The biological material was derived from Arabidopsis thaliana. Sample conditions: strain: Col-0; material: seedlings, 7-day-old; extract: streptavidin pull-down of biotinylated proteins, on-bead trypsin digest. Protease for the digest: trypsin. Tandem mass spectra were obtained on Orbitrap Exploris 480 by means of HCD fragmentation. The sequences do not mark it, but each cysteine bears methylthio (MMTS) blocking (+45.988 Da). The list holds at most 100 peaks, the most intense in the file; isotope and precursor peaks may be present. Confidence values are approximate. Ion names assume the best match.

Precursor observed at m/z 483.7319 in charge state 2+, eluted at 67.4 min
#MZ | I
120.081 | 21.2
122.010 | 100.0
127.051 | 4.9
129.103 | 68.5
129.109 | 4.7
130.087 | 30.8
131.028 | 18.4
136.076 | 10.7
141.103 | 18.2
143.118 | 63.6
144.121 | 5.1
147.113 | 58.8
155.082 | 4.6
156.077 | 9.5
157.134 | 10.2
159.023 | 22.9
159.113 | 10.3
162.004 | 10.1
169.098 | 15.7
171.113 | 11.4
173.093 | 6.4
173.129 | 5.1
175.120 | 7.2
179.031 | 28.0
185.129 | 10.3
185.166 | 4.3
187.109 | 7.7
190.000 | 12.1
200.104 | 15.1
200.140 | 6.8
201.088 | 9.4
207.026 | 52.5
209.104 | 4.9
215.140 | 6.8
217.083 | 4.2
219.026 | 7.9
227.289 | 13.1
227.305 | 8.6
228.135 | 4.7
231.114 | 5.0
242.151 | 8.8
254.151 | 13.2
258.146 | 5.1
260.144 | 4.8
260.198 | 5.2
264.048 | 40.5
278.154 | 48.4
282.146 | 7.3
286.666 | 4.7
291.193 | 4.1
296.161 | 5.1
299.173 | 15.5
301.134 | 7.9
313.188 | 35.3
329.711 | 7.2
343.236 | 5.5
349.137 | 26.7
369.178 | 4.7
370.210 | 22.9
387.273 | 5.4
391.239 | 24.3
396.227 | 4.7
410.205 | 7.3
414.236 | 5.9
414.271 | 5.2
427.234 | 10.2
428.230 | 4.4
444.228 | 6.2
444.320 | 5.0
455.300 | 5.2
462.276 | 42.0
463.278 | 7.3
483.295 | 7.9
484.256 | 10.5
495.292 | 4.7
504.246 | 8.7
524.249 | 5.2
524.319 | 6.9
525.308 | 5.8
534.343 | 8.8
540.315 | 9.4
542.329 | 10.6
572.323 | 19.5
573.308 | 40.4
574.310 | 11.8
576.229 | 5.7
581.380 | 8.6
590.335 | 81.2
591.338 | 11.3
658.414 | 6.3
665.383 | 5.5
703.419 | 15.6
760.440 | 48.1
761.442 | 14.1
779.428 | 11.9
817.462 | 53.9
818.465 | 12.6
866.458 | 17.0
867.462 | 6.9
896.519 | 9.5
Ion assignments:
* 147.113 = y1
* 278.154 = y2
* 391.239 = y3
* 462.276 = y4
* 590.335 = y5
* 703.419 = y6
* 760.440 = y7
* 817.462 = y8
* 207.026 = b2
* 264.048 = b3
* 576.229 = b6
* 129.103 = y1-18
* 130.087 = y1-17
* 260.144 = y2-18
* 573.308 = y5-17
* 122.010 = a1
* 179.031 = a2
* 143.118 = int. GI-28
* 157.134 = int. AL-28
* 171.113 = int. GI
* 185.129 = int. AL
* 200.104 = int. QA
* 228.135 = int. GGI
* 242.151 = int. IQ
* 299.173 = int. GIQ
* 313.188 = int. IQA
* 370.210 = int. GIQA
* 444.228 = int. QALM
* 144.121 = int. GI-28 isotope
* 463.278 = y4 isotope
* 574.310 = y5-17 isotope
* 591.338 = y5 isotope
* 761.442 = y7 isotope
* 818.465 = y8 isotope
Possible sequences:
#1 CGGIQALMK 0.99
Mods: only the fixed ones
Bond coverage: 8 of 8
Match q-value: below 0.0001
Stretches of unproven order: none